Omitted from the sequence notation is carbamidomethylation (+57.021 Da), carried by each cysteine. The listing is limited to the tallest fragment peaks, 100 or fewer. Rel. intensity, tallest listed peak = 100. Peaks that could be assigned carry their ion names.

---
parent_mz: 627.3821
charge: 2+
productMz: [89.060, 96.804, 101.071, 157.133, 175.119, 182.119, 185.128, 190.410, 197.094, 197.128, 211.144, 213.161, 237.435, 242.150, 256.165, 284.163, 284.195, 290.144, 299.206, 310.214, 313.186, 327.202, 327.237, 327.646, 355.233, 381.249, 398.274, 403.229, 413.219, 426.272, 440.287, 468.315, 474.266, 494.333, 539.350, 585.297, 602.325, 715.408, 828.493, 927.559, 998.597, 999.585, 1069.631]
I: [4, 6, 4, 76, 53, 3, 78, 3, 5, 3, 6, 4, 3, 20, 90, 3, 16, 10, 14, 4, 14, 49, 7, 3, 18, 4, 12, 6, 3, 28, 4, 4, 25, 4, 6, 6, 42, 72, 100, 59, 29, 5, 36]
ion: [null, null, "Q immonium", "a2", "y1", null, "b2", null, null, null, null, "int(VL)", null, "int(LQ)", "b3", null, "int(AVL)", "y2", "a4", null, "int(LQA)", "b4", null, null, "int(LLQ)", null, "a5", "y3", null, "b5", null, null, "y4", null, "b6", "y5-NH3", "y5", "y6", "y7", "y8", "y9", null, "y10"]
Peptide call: ALAAVLLQALDR, confident
Formula: C56H100N16O16 | Calculated mass: 1252.7503 Da | Bond coverage: 10 of 11 | Species: Homo sapiens | Observed mass: 1252.750 Da | Order not fixed by the main ion series: A1-L2

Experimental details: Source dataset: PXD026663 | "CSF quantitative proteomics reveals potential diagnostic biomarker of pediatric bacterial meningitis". The sample was obtained from Homo sapiens. Label-free proteomics of cerebrospinal fluid from children with bacterial meningitis, viral meningitis and non-infected hospital controls. The aim is to find proteins that distinguish bacterial meningitis from the other groups as diagnostic biomarkers. Recorded for this sample: material: cerebrospinal fluid. Digestion was done with trypsin. The mass spectrometer used for acquisition was Q Exactive. The software merged each recognised isotope cluster into one peak at charge 1.